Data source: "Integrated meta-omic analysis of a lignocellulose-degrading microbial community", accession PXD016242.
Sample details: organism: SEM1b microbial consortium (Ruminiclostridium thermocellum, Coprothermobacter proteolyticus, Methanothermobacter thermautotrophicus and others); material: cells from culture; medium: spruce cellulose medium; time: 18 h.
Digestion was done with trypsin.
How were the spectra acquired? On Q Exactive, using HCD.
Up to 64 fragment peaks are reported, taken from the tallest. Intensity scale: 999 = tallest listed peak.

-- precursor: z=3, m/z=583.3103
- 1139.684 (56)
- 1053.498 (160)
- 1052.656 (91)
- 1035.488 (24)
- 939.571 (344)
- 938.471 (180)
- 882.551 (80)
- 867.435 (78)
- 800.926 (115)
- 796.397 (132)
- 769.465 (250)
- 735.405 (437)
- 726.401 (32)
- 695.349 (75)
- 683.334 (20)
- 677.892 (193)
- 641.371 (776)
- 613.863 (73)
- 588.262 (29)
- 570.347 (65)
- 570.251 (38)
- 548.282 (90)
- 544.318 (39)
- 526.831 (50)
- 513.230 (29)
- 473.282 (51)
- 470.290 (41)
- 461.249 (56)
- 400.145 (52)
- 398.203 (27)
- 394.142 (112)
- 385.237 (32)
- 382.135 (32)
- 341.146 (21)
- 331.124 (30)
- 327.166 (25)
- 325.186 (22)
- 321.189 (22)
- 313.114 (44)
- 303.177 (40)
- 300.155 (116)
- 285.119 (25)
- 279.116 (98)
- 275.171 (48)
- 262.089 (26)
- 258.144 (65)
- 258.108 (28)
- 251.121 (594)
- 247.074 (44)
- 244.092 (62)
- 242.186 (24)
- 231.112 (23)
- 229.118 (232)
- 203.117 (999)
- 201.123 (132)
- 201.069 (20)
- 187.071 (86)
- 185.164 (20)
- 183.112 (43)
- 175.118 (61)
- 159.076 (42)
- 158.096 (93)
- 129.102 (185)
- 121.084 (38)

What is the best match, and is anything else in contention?
FMDAGSSLGLKPAGLGAR
Probability correct: 99%

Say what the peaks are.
{"y1": 175.118, "y3": 303.177, "y5": 473.282, "y6": 544.318, "y7": 641.371, "y7²⁺": 321.189, "y8": 769.465, "y8²⁺": 385.237, "y9": 882.551, "y10": 939.571, "y10²⁺": 470.290, "y11": 1052.656, "y11²⁺": 526.831, "y12": 1139.684, "y12²⁺": 570.347, "y13²⁺": 613.863, "y15²⁺": 677.892, "y16²⁺": 735.405, "y17²⁺": 800.926, "b2": 279.116, "b3": 394.142, "y16-H2O²⁺": 726.401, "a2": 251.121, "int DA-CO": 159.076, "int SL-H2O": 183.112, "int DA": 187.071, "int SL": 201.123, "int LK": 242.186, "int DAG": 244.092, "int MD": 247.074, "int SLG": 258.144, "int DAGS": 331.124}
Apparently also in the isolation window: IDAATFSWQK [z=2] - b2 229.118, y2 275.171, b3 300.155, y3 461.249, y4 548.282, y5 695.349, y6 796.397, y7 867.435, y8 938.471, y9 1053.498